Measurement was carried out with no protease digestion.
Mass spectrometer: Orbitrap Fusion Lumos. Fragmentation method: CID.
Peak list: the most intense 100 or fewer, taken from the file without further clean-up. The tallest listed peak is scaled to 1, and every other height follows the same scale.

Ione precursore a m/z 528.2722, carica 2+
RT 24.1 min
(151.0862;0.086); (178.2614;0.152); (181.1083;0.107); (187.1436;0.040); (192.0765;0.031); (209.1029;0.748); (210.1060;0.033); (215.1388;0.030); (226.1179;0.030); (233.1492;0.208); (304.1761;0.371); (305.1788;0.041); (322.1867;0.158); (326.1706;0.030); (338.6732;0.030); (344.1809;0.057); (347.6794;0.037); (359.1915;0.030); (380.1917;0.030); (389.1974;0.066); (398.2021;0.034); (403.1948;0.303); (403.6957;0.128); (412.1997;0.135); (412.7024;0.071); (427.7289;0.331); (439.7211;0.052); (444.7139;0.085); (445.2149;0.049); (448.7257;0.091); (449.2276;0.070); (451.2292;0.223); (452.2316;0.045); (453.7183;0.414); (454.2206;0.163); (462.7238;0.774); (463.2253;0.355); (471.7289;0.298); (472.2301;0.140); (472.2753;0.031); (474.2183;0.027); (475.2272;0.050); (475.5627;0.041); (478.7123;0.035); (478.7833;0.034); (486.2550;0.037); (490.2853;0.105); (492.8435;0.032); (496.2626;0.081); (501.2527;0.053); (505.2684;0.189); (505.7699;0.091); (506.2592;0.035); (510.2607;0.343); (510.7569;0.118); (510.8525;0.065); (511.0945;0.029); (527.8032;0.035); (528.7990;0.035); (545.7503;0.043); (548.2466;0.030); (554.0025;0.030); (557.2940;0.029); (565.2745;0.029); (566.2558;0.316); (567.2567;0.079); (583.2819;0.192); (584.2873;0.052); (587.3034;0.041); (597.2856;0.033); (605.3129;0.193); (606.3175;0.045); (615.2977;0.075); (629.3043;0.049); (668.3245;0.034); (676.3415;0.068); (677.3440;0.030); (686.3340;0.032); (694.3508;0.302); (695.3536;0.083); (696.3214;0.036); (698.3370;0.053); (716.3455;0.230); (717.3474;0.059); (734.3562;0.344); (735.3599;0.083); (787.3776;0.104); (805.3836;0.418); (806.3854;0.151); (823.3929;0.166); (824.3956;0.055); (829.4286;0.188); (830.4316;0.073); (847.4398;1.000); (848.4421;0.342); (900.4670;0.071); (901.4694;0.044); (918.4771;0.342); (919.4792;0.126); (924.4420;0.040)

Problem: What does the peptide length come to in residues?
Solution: It has 9 residues.

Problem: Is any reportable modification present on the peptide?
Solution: No reportable modification.

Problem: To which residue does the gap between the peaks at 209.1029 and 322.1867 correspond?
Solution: The interval measures 113.0838 and matches leucine or isoleucine (L/I), residue mass 113.0841.

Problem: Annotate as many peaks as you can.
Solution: 233.1492 y2 +TI, 490.2853 y4 +KE, 605.3129 y5 +D, 734.3562 y6 +E, 847.4398 y7 +I, 918.4771 y8 +A, 209.1029 b2 +HA, 322.1867 b3 +I, 451.2292 b4 +E, 226.1179 b4^2, 566.2558 b5 +D, 694.3508 b6 +K, 347.6794 b6^2, 823.3929 b7 +E, 412.1997 b7^2, 924.4420 b8 +T, 462.7238 b8^2, 215.1388 y2-18, 344.1809 y3-18, 472.2753 y4-18, 587.3034 y5-18, 716.3455 y6-18, 829.4286 y7-18, 900.4670 y8-18, 304.1761 b3-18, 548.2466 b5-18, 676.3415 b6-18, 338.6732 b6-18^2, 805.3836 b7-18, 403.1948 b7-18^2, 453.7183 b8-18^2, 181.1083 a2, 359.1915 int KET, 474.2183 int DKET, 486.2550 int IEDK, 210.1060 b2 isotope, 305.1788 b3-18 isotope, 403.6957 b7-18^2 isotope, 412.7024 b7^2 isotope, 452.2316 b4 isotope, 454.2206 b8-18^2 isotope, 463.2253 b8^2 isotope, 567.2567 b5 isotope, 606.3175 y5 isotope, 677.3440 b6-18 isotope, 695.3536 b6 isotope, 717.3474 y6-18 isotope, 735.3599 y6 isotope, 806.3854 b7-18 isotope, 824.3956 b7 isotope, 830.4316 y7-18 isotope, 848.4421 y7 isotope, 901.4694 y8-18 isotope, 919.4792 y8 isotope

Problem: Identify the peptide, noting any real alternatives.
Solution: HAIEDKETI
Reliability: 99%

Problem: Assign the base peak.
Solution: At m/z 847.4398 the ion is y7, which denotes the last 7 residues (IEDKETI), charge 1+.